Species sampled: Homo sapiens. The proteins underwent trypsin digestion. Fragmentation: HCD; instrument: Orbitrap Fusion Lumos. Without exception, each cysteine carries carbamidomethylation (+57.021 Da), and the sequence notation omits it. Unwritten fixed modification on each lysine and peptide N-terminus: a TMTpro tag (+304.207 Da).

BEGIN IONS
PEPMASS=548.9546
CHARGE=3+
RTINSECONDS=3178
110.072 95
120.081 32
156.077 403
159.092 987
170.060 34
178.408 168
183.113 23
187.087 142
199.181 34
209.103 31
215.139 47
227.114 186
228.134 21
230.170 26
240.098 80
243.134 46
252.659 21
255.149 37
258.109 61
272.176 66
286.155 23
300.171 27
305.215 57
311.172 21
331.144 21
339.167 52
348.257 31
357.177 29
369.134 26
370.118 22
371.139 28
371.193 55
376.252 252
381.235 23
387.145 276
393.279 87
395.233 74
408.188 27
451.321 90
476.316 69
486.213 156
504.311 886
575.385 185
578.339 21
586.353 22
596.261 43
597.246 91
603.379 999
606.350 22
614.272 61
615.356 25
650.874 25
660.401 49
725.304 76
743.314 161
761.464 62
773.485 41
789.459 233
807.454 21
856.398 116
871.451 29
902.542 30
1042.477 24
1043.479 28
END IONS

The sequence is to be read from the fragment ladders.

Precursor m/z = 548.9546, charge = 3+, neutral mass = 1643.842 Da.

y series (read from the C-terminus; start 19.018, water plus a proton):
y1 156.077: +137.059 = H
y2 227.114: +71.037 = A
y3 387.145: +160.031 = C(+57.02)
y4 486.213: +99.068 = V
y5 614.272: +128.059 = Q
y6 743.314: +129.042 = E
y7 856.398: +113.084 = L/I
y8 1042.477: +186.079 = W
Whole peptide (MH+) minus the last y ion: 602.37 = a stretch of undetermined residues

Reading from the N-terminal end, the b series starts at a proton (1.007):
b1 376.252: +375.245 = A with the terminal +304.21
b2 504.311: +128.059 = Q
b3 603.379: +99.068 = V
b4 789.459: +186.080 = W
b5 902.542: +113.083 = L/I

The matching sequence is AQVWLEQVCAH, which has a calculated mass of 1643.841 Da. The masses do not tell L from I, so that choice is not read from the ladders.

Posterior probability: 99%
Fragment ions:
| m/z | ion |
|---|---|
| 156.077 | y1 |
| 227.114 | y2 |
| 387.145 | y3 |
| 486.213 | y4 |
| 614.272 | y5 |
| 743.314 | y6 |
| 856.398 | y7 |
| 1042.477 | y8 |
| 376.252 | b1 |
| 504.311 | b2 |
| 603.379 | b3 |
| 789.459 | b4 |
| 902.542 | b5 |
| 209.103 | y2-H2O |
| 369.134 | y3-H2O |
| 597.246 | y5-NH3 |
| 725.304 | y6-H2O |
| 586.353 | b3-NH3 |
| 348.257 | a1 |
| 476.316 | a2 |
| 575.385 | a3 |
| 761.464 | a4 |
| 215.139 | internal LE-CO |
| 228.134 | internal QV |
| 240.098 | internal EQ-H2O |
| 243.134 | internal LE |
| 258.109 | internal EQ |
| 272.176 | internal WL-CO |
| 286.155 | internal VW |
| 300.171 | internal WL |
| 331.144 | internal VCA |
| 339.167 | internal EQV-H2O |
| 357.177 | internal EQV |
| 371.193 | internal LEQ |
| 110.072 | Imm-H |
| 159.092 | Imm-W |
| 305.215 | whole tag |
| 1043.479 | y8 M+1 |